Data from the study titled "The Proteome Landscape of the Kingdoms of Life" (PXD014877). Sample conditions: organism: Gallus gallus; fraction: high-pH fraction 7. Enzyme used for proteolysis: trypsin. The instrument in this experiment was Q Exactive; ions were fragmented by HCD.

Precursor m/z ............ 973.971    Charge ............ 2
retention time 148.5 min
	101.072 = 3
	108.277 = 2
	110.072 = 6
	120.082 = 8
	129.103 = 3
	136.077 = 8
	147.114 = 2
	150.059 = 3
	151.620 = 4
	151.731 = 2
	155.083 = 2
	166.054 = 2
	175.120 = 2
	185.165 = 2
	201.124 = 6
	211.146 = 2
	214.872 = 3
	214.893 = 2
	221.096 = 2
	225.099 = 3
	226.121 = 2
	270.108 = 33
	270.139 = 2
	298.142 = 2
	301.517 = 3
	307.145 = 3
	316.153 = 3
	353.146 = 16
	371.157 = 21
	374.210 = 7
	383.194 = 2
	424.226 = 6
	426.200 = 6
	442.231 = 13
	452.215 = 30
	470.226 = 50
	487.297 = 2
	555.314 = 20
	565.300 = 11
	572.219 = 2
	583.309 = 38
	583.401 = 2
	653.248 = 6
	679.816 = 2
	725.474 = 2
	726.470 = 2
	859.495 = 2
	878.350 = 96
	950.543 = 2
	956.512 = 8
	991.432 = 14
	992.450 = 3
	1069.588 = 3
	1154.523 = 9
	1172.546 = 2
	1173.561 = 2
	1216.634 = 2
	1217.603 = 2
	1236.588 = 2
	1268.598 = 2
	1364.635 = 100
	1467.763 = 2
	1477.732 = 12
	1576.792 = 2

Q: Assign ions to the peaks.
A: 101.07: Q immonium; 129.10: y1-H2O; 136.08: Y immonium; 147.11: y1; 155.08: b2; 201.12: TV internal; 211.15: IP internal; 226.12: PQ internal; 270.11: b3; 298.14: DTV-H2O internal; 307.15: y2; 316.15: DTV internal; 353.15: b4-H2O; 371.16: b4; 374.21: PLY internal; 442.23: a5; 452.22: b5-H2O; 470.23: b5; 555.31: a6; 565.30: b6-H2O; 572.22: PQC[Carbamidomethyl]GE internal; 583.31: b6; 653.25: y5; 878.35: y7; 956.51: b9; 991.43: y8; 1069.59: b10; 1364.64: y11; 1477.73: y12; 1576.79: y13

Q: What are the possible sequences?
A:
1. PGDTVIPLYIPQC[Carbamidomethyl]GEC[Carbamidomethyl]K (firm, 99%)